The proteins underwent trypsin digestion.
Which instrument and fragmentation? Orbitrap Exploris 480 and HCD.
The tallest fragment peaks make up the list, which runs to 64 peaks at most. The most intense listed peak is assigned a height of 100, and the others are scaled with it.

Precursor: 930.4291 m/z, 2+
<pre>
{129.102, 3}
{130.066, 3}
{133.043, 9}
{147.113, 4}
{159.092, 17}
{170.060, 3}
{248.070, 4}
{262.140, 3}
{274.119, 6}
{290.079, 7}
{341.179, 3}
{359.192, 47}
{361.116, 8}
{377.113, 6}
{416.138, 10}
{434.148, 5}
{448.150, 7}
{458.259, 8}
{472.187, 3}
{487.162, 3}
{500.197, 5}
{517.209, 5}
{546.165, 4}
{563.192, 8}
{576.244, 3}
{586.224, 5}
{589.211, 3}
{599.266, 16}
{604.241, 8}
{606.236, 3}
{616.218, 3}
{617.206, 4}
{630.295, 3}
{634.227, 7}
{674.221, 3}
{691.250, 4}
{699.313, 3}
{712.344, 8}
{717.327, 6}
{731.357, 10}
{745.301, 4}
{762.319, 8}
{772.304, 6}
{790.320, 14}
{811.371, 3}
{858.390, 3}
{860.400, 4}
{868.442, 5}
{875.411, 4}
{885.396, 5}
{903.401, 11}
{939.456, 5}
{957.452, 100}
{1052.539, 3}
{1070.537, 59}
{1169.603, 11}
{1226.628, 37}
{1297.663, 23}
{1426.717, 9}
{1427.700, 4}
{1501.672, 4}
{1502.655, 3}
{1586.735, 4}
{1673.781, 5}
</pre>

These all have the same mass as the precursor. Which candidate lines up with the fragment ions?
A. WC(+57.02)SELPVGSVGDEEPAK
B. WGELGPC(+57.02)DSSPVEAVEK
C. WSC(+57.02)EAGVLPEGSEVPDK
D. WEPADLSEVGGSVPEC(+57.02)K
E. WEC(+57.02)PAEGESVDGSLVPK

C

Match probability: 99%
Peak annotations: y1 at 147.11, y2 at 262.14, y3 at 359.19, y4 at 458.26, y7 at 731.36, y8 at 860.40, y9 at 957.45, y10 at 1070.54, y11 at 1169.60, y12 at 1226.63, y13 at 1297.66, y14 at 1426.72, y15 at 1586.74, y16 at 1673.78, b2 at 274.12, b3 at 434.15, b4 at 563.19, b5 at 634.23, b6 at 691.25, b7 at 790.32, b8 at 903.40, b14 at 1501.67, y1-H2O at 129.10, y3-H2O at 341.18, b3-H2O at 416.14, b5-H2O at 616.22, b7-H2O at 772.30, b8-H2O at 885.40, a5 at 606.24, a7 at 762.32, a8 at 875.41, int. SC(+57.02) at 248.07, int. C(+57.02)E at 290.08, int. C(+57.02)EA at 361.12, int. SC(+57.02)E at 377.11, int. SC(+57.02)EA at 448.15, int. PEGSE at 500.20, int. PEGSEV at 599.27, imm. C(cam) at 133.04, imm. W at 159.09